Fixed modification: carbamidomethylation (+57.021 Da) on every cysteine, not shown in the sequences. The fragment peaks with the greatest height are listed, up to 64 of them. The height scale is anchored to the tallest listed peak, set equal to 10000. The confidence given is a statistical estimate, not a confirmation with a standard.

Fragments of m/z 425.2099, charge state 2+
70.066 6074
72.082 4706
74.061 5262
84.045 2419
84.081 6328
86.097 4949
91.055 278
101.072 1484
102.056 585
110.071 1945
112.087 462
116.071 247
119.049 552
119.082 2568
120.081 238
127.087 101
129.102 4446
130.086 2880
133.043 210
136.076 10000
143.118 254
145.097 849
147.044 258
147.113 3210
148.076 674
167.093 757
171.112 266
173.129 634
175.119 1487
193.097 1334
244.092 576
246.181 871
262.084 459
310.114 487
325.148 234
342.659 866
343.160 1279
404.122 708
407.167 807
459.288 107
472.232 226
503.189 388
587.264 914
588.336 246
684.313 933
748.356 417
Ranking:
1. TCENVVK, probability 98%
Formula: C34H60N10O13S
What each peak is:
y_1 +K	147.113
y_2 +V	246.181
y_4 +NV	459.288
y_5 +E	588.336
y_6 +C	748.356
b_2 +TC	262.084
y_1-18	129.102
y_1-17	130.086
a_1	74.061
int. ENV-18	325.148
int. ENV	343.160
int. CEN	404.122
int. CENV	503.189
Imm-V	72.082
Imm-E-18	84.045
Imm-K-17	84.081
Imm-E	102.056
Imm-C(cam)	133.043

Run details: Sample organism: Arabidopsis thaliana. Experimental condition: strain: Col-0; material: roots; treatment: naphthyl acetic acid; dose: 5 µM; time: 3 days after treatment (17 days growth); medium: 0.3x Murashige and Skoog, 1% sucrose, liquid; extract: anti-GFP co-immunoprecipitation of crosslinked microsomes. Proteolytic enzyme: trypsin. Data were collected on Q Exactive.